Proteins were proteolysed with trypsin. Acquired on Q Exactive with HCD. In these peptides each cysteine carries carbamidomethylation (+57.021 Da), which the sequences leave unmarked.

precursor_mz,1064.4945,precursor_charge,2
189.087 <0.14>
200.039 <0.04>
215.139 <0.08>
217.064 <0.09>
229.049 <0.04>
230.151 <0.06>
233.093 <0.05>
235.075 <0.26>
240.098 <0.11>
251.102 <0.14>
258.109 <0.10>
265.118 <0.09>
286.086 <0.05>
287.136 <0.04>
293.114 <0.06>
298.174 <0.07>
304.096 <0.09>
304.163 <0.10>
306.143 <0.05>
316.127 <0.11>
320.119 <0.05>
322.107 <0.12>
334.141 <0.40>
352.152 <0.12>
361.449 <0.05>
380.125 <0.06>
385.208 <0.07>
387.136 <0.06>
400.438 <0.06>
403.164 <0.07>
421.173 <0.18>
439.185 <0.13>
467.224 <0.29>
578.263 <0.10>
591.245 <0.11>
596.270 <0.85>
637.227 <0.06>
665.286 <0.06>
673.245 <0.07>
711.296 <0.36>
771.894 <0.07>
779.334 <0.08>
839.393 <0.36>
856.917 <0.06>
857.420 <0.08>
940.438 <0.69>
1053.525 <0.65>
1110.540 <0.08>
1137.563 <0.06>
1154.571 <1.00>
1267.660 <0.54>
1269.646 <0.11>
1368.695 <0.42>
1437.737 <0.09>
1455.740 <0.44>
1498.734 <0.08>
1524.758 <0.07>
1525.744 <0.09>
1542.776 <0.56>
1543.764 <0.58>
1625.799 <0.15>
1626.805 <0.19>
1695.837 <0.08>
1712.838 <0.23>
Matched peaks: 304.163 -> y2 | 467.224 -> y3 | 596.270 -> y4 | 711.296 -> y5 | 839.393 -> y6 | 940.438 -> y7 | 1053.525 -> y8 | 1154.571 -> y9 | 1267.660 -> y10 | 1368.695 -> y11 | 1455.740 -> y12 | 1542.776 -> y13 | 771.894 -> y13++ | 189.087 -> b2 | 352.152 -> b3 | 439.185 -> b4 | 673.245 -> b6 | 287.136 -> y2-NH3 | 578.263 -> y4-H2O | 1437.737 -> y12-H2O | 1524.758 -> y13-H2O | 1525.744 -> y13-NH3 | 1625.799 -> y14-CH4SO | 1712.838 -> y15-CH4SO | 334.141 -> b3-H2O | 421.173 -> b4-H2O | 215.139 -> int(TL) | 217.064 -> int(SM(+15.99)-H2O) | 230.151 -> int(TK) | 233.093 -> int(YS-H2O) | 235.075 -> int(SM(+15.99)) | 251.102 -> int(YS) | 265.118 -> int(TY) | 293.114 -> int(EY) | 304.096 -> int(SM(+15.99)S-H2O) | 322.107 -> int(SM(+15.99)S) | 1626.805 -> y14-CH4SO 13C
Hits:
- STYSM(+15.99)SSTLTLTKDEYER	0.99
Theoretical neutral mass: 2126.9678 Da
Cleavages seen: 15 of 17
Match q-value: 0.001
Peptide ends: one end was not made by the enzyme
Stretches of unproven order: S1-T2, E17-R18